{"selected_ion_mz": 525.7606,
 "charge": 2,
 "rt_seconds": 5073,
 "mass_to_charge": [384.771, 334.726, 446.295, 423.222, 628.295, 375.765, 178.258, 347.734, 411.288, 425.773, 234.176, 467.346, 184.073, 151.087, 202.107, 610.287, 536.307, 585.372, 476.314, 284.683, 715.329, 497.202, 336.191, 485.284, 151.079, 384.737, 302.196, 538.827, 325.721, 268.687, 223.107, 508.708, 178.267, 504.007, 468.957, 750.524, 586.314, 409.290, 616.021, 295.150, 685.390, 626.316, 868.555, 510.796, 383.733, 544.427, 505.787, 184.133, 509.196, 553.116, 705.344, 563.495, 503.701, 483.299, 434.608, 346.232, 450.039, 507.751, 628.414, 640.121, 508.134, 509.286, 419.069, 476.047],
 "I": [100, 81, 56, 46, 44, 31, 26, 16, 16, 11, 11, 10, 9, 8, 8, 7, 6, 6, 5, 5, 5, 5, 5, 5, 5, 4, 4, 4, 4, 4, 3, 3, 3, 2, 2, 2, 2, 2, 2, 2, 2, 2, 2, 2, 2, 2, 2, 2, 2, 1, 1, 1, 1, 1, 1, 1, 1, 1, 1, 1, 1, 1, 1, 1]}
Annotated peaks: {"223.107": "y2", "336.191": "y3", "423.222": "y4", "497.202": "b4-18", "536.307": "y5", "610.287": "b5-18", "628.295": "b5", "715.329": "b6"}
Putative peptide: SYTYLSLGF (0.99)
Calculated monoisotopic mass: 1049.5070 Da | Backbone bonds with an ion: 4 of 8 | Organism: Homo sapiens | Residues whose order the peaks leave open: S1-Y4, G8-F9

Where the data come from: The analysed material came from Homo sapiens. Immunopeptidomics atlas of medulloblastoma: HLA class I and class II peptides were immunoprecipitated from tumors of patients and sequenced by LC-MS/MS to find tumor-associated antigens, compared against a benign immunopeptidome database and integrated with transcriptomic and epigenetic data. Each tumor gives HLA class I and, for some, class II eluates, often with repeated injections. Protease: none. MS instrument: Orbitrap Fusion Lumos | fragmentation: CID.